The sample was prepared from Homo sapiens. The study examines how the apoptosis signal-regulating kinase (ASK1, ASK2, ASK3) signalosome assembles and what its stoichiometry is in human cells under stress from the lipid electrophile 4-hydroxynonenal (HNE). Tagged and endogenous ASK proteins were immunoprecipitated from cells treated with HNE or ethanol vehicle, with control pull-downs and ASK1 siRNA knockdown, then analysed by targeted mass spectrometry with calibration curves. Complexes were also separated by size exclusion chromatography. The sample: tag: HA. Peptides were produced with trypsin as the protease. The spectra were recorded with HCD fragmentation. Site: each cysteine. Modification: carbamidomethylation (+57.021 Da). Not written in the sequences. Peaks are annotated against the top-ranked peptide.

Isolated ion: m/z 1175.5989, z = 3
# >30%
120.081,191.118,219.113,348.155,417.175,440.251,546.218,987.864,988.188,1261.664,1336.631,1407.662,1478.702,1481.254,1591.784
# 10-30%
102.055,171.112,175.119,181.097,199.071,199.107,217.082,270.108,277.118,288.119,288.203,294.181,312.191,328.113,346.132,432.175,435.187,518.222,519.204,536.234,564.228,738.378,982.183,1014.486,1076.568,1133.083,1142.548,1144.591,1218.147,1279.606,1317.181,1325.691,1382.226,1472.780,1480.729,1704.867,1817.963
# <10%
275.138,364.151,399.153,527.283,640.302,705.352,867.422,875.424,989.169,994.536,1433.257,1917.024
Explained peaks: 175.119 y1, 288.203 y2, 738.378 y6, 867.422 y7, 1014.486 y8, 1142.548 y9, 1279.606 y10, 640.302 y10^2, 1336.631 y11, 1407.662 y12, 1478.702 y13, 1591.784 y14, 1704.867 y15, 1817.963 y16, 1917.024 y17, 994.536 y18^2, 1133.083 y20^2, 1218.147 y22^2, 1261.664 y23^2, 1325.691 y24^2, 1382.226 y25^2, 219.113 b2, 348.155 b3, 435.187 b4, 564.228 b5, 875.424 b8, 1481.254 b28^2, 1317.181 y24-NH3^2, 1472.780 y27-NH3^2, 417.175 b4-H2O, 546.218 b5-H2O, 191.118 a2, 536.234 a5, 171.112 GI internal, 181.097 PT-H2O internal, 199.071 ES-H2O internal, 199.107 PT internal, 217.082 ES internal, 277.118 FE internal, 294.181 PTL-H2O internal, 312.191 PTL internal, 364.151 FES internal, 440.251 PTLQ internal, 527.283 PTLQS internal, 102.055 immonium E, 120.081 immonium F
Possible sequences: {"AFESEPTLQSGINYAVLLLAAGHQFESSFELR": "99%"}
Chemical formula: C160H242N40O50 | Theoretical neutral mass: 3523.7623 Da | Precursor error: +3.6 ppm | Intensity explained: 80% | Protein's organism: Homo sapiens | Residues whose order the peaks leave open: A1-F2, P6-T7, G11-I12, N13-Y14, F29-E30